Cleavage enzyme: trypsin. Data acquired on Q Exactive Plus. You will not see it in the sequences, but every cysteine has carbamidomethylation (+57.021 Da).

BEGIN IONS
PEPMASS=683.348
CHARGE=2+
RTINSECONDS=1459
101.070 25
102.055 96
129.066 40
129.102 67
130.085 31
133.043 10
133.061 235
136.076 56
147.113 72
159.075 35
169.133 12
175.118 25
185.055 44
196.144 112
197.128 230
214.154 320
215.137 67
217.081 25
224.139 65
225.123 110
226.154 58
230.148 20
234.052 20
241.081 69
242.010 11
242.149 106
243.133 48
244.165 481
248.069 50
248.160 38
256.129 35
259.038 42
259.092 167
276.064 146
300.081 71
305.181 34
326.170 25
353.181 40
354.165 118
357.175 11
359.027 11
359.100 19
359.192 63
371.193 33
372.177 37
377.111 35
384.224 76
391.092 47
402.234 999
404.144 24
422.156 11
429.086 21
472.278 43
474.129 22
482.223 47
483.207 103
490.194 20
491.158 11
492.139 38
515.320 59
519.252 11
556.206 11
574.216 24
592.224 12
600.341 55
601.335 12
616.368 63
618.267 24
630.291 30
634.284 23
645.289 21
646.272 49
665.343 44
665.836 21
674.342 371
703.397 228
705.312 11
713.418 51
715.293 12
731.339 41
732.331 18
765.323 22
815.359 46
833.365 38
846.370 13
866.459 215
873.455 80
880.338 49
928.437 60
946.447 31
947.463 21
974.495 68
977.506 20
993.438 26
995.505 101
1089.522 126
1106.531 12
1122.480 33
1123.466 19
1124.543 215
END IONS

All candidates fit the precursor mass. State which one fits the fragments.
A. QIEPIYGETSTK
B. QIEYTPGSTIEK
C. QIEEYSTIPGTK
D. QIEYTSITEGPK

Best fit: C
b and y ions matched: 6 for A, 5 for B, 12 for C and 6 for D.

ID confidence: 0.99
Identified fragments: y1 +K 147.113, y2 +T 248.160, y3 +G 305.181, y4 +P 402.234, y5 +I 515.320, y6 +T 616.368, y7 +S 703.397, y8 +Y 866.459, y9 +E 995.505, y10 +E 1124.543, b2 +QI 242.149, b3 +E 371.193, y1-H2O 129.102, y1-NH3 130.085, y2-H2O 230.148, y4-H2O 384.224, y10-H2O 1106.531, b2-H2O 224.139, b2-NH3 225.123, b3-H2O 353.181, b3-NH3 354.165, b4-H2O 482.223, b4-NH3 483.207, b5-H2O 645.289, b5-NH3 646.272, b7-H2O 833.365, b8-H2O 946.447, a1 101.070, a2 214.154, p-H2O(2+) 674.342, internal-GT 159.075, internal-TI-H2O 197.128, internal-TI 215.137, internal-EE-H2O 241.081, internal-IE 243.133, internal-PGT 256.129, internal-EE 259.092, internal-IEE 372.177, internal-EEY-H2O 404.144, internal-EEY 422.156, imm(E) 102.055, imm(Y) 136.076